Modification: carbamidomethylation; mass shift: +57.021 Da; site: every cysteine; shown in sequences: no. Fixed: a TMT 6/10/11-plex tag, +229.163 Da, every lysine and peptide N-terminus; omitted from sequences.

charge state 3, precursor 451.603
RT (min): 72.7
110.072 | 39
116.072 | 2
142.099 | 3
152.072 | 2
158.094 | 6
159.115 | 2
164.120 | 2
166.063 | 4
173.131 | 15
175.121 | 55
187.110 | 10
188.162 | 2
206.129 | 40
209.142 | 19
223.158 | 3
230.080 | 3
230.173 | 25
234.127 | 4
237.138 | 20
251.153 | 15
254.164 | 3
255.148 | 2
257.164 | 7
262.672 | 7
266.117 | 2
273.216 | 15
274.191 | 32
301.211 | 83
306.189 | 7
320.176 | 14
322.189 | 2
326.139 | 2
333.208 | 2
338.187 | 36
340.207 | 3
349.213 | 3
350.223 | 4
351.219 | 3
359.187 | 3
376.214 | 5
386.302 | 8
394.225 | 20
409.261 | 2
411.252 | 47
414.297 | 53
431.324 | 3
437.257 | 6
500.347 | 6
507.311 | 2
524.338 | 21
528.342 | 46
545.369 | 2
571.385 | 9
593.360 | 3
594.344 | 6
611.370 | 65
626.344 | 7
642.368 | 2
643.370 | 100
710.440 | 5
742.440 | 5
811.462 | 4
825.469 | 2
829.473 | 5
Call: ALNDVSLHVR
Estimated confidence: very strong
PTMs: only the fixed ones | Chemical formula: C56[13C]4H102N17[15N]O17 | Calculated monoisotopic mass: 1351.7775 Da | Matched intensity: 91% | Backbone bonds with an ion: 9 of 9 | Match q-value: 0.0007 | Measured neutral mass: 1351.787 Da | Order taken from the database: none
Interpreted peaks:
110.072 | 39 (imm H)
116.072 | 2 (unknown)
142.099 | 3 (unknown)
152.072 | 2 (unknown)
158.094 | 6 (y1-NH3)
159.115 | 2 (int. VS-CO)
164.120 | 2 (unknown)
166.063 | 4 (unknown)
173.131 | 15 (unknown)
175.121 | 55 (y1)
187.110 | 10 (int. VS)
188.162 | 2 (unknown)
206.129 | 40 (y3^2)
209.142 | 19 (int. HV-CO)
223.158 | 3 (int. LH-CO)
230.080 | 3 (int. ND)
230.173 | 25 (intact tag)
234.127 | 4 (unknown)
237.138 | 20 (int. HV)
251.153 | 15 (int. LH)
254.164 | 3 (unknown)
255.148 | 2 (unknown)
257.164 | 7 (y2-NH3)
262.672 | 7 (y4^2)
266.117 | 2 (unknown)
273.216 | 15 (a1)
274.191 | 32 (y2)
301.211 | 83 (b1)
306.189 | 7 (y5^2)
320.176 | 14 (int. SLH-H2O)
322.189 | 2 (unknown)
326.139 | 2 (unknown)
333.208 | 2 (unknown)
338.187 | 36 (int. SLH)
340.207 | 3 (unknown)
349.213 | 3 (unknown)
350.223 | 4 (int. LHV)
351.219 | 3 (unknown)
359.187 | 3 (unknown)
376.214 | 5 (unknown)
386.302 | 8 (a2)
394.225 | 20 (y3-NH3)
409.261 | 2 (unknown)
411.252 | 47 (y3)
414.297 | 53 (b2)
431.324 | 3 (unknown)
437.257 | 6 (int. VSLH)
500.347 | 6 (a3)
507.311 | 2 (y4-NH3)
524.338 | 21 (y4)
528.342 | 46 (b3)
545.369 | 2 (unknown)
571.385 | 9 (unknown)
593.360 | 3 (y5-H2O)
594.344 | 6 (y5-NH3)
611.370 | 65 (y5)
626.344 | 7 (b4-NH3)
642.368 | 2 (unknown)
643.370 | 100 (b4)
710.440 | 5 (y6)
742.440 | 5 (b5)
811.462 | 4 (b6-H2O)
825.469 | 2 (y7)
829.473 | 5 (b6)

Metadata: Sample origin: Desulfitobacterium hafniense DCB-2. Sample conditions: strain: DCB-2; material: cells; extract: OFF-Gel peptide fraction; fraction: 10. Digestion of the proteins employed trypsin. Setup: Orbitrap Fusion Lumos, HCD.